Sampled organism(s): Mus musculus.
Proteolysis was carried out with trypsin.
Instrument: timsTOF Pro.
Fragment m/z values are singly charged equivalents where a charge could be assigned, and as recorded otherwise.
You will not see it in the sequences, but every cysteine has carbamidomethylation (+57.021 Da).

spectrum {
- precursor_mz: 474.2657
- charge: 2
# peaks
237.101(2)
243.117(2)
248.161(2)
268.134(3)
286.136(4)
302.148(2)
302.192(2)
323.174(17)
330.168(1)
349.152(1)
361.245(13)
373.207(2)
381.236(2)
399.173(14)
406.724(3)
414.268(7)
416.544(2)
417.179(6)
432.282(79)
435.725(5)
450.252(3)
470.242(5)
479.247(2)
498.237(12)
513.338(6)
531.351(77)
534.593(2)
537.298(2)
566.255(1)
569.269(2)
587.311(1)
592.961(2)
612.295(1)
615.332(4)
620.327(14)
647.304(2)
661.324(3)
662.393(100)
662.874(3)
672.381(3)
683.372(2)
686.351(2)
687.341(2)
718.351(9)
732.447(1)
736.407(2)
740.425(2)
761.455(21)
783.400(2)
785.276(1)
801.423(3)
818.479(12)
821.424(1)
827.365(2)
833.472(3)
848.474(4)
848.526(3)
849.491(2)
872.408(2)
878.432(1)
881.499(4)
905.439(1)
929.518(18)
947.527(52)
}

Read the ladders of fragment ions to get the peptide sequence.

The precursor has m/z 474.2657 and charge 2+, which gives a neutral mass of 946.517 Da.

y series, reading in from the C-terminus, initial value water plus a proton (19.018):
y(n) 361.245: +342.227 = an unread stretch
y(n) 432.282: +71.037 = A
y(n) 531.351: +99.069 = V
y(n) 662.393: +131.042 = M
y(n) 761.455: +99.062 = V
y(n) 818.479: +57.024 = G
Difference between MH+ and the last y ion: 129.05 = E

Reading from the N-terminal end, the b series starts at a proton (1.007):
b(n) 286.136: +285.129 = a gap that could be E + R, or V + W
b(n) 417.179: +131.043 = M
b(n) 801.423: +384.244 = an unread stretch
Interval from the last b ion to the full peptide (MH+ less H2O): 128.09 = K

Given the precursor mass, the b ion at 801.423 and the y ion at 361.245 break bonds that are 214.14 apart: a gap that could be L/I + T

From these steps alone: EGVMVA{214.14}K.

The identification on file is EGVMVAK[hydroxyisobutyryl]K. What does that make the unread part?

The gap of 214.14 is K[hydroxyisobutyryl], calculated 214.132.
The whole peptide comes to 946.516 Da, against 946.517 measured.

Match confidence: probable, 85%
Ion assignments: 268.134 (b3-H2O); 286.136 (b3); 361.245 (y2); 381.236 (y6^2+); 399.173 (b4-H2O); 417.179 (b4); 432.282 (y3); 498.237 (b5-H2O); 513.338 (y4-H2O); 531.351 (y4); 569.269 (b6-H2O); 662.393 (y5); 761.455 (y6); 783.400 (b7-H2O); 801.423 (b7); 818.479 (y7); 947.527 (p)